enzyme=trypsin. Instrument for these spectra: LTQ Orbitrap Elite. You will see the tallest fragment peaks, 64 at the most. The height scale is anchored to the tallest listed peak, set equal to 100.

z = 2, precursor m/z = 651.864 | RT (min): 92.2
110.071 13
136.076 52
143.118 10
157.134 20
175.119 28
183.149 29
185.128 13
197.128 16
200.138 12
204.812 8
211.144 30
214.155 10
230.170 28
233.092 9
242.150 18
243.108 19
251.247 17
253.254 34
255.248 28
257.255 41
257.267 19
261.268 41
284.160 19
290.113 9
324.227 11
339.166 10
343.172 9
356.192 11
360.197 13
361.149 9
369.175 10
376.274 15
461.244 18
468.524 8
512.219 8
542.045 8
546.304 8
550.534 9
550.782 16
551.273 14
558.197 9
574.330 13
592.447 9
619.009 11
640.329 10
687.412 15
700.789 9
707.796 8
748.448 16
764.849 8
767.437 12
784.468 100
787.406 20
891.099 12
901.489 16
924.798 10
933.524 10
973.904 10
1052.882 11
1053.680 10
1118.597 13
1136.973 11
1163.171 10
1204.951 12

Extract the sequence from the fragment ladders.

At charge 2+, a precursor m/z of 651.864 gives a neutral mass of 1301.713 Da.

With water plus a proton (19.018) as the starting point, the y ladder from the C-terminus reads:
y1 175.119: +156.101 = R
y3 360.197: +185.078 = a gap (could be A + N, or G + Q, in either order)
y4 461.244: +101.047 = T
y5 574.330: +113.086 = L/I
y6 687.412: +113.082 = L/I
y7 784.468: +97.056 = P
y ion 1118.597: +334.129 = residues not identified by this step
MH+ exceeds the last y ion by 184.12, corresponding to a gap (could be A + L/I, in either order)

The b series goes from the N-terminus, and its starting value is a proton (1.007):
b2 185.128: +184.121 = a gap (could be A + L/I, in either order)
b3 242.150: +57.022 = G
b4 356.192: +114.042 = N

Between the cleavages of b 356.192 and y 784.468, by the precursor mass: 163.07 = Y

That gives [gap 184.121]GNYPLLT[gap 185.078]R; these steps do not settle the rest. Each L may be isoleucine.

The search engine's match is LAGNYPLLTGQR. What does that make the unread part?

184.121 Da is LA, whose residues add up to 184.121.
185.078 Da is GQ, whose residues add up to 185.080.
Its calculated mass is 1301.709 Da, and the precursor gives 1301.713.

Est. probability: 99%
Interpreted peaks: 175.119 is y1 +R | 360.197 is y3 +GQ | 461.244 is y4 +T | 574.330 is y5 +L | 687.412 is y6 +L | 784.468 is y7 +P | 1118.597 is y10 +GNY | 185.128 is b2 +LA | 242.150 is b3 +G | 356.192 is b4 +N | 343.172 is y3-NH3 | 767.437 is y7-NH3 | 339.166 is b4-NH3 | 157.134 is a2 | 214.155 is a3 | 243.108 is internal AGN | 324.227 is internal PLL | 136.076 is Imm-Y